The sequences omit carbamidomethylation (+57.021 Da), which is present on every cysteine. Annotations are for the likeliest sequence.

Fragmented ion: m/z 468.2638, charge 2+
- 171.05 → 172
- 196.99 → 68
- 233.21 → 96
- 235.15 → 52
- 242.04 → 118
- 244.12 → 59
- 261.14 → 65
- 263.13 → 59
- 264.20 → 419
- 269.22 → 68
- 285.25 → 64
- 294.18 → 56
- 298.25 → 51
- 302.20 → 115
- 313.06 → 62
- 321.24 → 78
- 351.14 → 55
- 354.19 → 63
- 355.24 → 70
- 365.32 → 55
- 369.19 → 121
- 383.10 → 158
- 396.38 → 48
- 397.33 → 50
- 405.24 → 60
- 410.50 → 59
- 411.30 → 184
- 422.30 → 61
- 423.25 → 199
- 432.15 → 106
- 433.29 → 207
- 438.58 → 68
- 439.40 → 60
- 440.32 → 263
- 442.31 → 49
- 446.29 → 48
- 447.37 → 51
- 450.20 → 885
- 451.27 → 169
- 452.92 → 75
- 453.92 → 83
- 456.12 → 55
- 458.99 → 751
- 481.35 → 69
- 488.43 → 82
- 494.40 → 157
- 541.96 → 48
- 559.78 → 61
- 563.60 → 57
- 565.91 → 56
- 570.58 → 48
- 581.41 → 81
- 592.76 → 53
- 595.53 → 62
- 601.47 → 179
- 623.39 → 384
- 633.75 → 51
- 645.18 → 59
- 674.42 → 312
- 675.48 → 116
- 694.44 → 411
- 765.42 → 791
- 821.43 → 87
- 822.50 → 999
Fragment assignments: 171.05 [b2] | 285.25 [a4] | 294.18 [y2] | 442.31 [b5] | 458.99 [precursor-H2O²⁺] | 494.40 [y4] | 623.39 [y5] | 694.44 [y6] | 765.42 [y7] | 822.50 [y8]
Candidate peptides:
* IGAAESLFK - secure
Elemental formula: C43H70N10O13; Precursor error: +0.7 ppm; Explained intensity: 39%; Bonds covered: 6 of 8; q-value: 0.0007; Source protein: ABC transporter, substrate-binding protein (NWMN_0173, A0A0H3KDN6); Residues: 51-59; Taxon: Staphylococcus aureus; Residues whose order the peaks leave open: S6-L7, F8-K9

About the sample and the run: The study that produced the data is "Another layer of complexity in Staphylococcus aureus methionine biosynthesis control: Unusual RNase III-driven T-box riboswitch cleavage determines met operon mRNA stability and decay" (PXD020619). The sample is from Staphylococcus aureus subsp. aureus str. Newman. Peptides were generated by digestion with trypsin. How were the ions fragmented? By CID. MS2 resolution: low (0.5 m/z tolerance).